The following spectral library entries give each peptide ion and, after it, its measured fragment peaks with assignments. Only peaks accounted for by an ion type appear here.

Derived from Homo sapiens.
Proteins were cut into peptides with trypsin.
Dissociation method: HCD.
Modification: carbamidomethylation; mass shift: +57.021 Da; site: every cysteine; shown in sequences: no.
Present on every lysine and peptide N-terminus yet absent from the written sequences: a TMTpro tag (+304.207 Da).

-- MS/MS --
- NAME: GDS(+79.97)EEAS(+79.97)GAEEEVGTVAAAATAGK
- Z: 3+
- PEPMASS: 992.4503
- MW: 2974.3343
# mass/charge, rel_int, label
201.087, 115, int EA
241.082, 123, int EE-H2O
258.145, 98, int VGT
259.092, 164, int EE
305.214, 200, tag ion
451.319, 641, y(1)
477.261, 112, b(2)
508.340, 999, y(2)
579.378, 389, y(3)
675.325, 141, b(4)-H3PO4
680.424, 434, y(4)
733.453, 90, y(5)-H2O
751.461, 432, y(5)
804.367, 219, b(5)-H3PO4
822.498, 325, y(6)
875.408, 90, b(6)-H3PO4
893.537, 172, y(7)
902.345, 292, b(5)
964.573, 184, y(8)
973.381, 221, b(6)
1099.424, 111, b(8)-H3PO4
1170.467, 248, b(9)-H3PO4
1268.438, 217, b(9)
1299.500, 169, b(10)-H3PO4
1428.545, 102, b(11)-H3PO4
1557.589, 111, b(12)-H3PO4
1655.568, 97, b(12)
1656.657, 119, b(13)-H3PO4
Probability: 0.99

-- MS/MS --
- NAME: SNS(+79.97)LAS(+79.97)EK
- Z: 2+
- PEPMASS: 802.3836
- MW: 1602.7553
# mass/charge, rel_int, label
305.214, 123, tag ion
364.251, 22, a(1)
392.246, 74, b(1)
451.319, 121, y(1)
478.293, 18, a(2)
506.288, 102, b(2)
562.350, 21, y(2)-H2O
575.310, 203, b(3)-H3PO4
580.361, 79, y(2)
649.382, 121, y(3)-H3PO4
688.393, 158, b(4)-H3PO4
720.419, 153, y(4)-H3PO4
747.359, 21, y(3)
753.394, 999, precursor-H3PO4 2+
759.430, 73, b(5)-H3PO4
793.378, 20, precursor-H2O 2+
833.503, 88, y(5)-H3PO4
857.406, 51, b(5)
926.429, 27, b(6)-H3PO4
1055.469, 34, b(7)-H3PO4
Probability: 0.98